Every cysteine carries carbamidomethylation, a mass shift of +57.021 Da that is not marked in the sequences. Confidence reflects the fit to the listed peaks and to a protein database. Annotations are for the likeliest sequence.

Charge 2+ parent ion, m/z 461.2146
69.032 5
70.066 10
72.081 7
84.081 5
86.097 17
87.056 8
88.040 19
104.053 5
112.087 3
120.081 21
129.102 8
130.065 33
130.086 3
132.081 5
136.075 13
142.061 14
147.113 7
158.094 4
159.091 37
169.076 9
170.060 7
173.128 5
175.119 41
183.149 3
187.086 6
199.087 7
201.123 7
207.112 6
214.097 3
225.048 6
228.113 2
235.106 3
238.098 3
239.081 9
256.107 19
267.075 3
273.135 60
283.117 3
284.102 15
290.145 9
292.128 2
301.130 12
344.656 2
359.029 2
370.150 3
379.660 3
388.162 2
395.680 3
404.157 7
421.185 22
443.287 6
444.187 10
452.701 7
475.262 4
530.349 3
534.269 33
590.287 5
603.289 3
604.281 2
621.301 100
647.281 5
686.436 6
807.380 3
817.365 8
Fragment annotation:
- 175.119: y1
- 290.145: y2
- 421.185: y3
- 534.269: y4
- 621.301: y5
- 807.380: y6
- 301.130: b2
- 388.162: b3
- 158.094: y1-NH3
- 404.157: y3-NH3
- 603.289: y5-H2O
- 604.281: y5-NH3
- 395.680: y6-NH3^2
- 283.117: b2-H2O
- 284.102: b2-NH3
- 370.150: b3-H2O
- 87.056: a1
- 273.135: a2
- 452.701: p-NH3^2
- 173.128: int SL-CO
- 201.123: int SL
- 86.097: Imm-L/I
- 88.040: Imm-D
- 104.053: Imm-M
- 112.087: Imm-R-NH3
- 159.091: Imm-W
Likeliest peptide: NWSLMDR [secure]
Modified residues: none; Molecular formula: C39H60N12O12S; Monoisotopic mass: 920.4174 Da; Mass error: -3.0 ppm; Share of listed intensity explained: 61%; Cleavages seen: 6 of 6; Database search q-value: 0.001; Taxon: Segatella baroniae; Measured neutral mass: 920.415 Da

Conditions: The sample was prepared from Segatella baroniae B14. Conditions of this sample: strain: B14; material: cells; medium: M2-B. Digestion enzyme: trypsin. The fragmentation method was HCD, and the measurements were made on Q Exactive HF.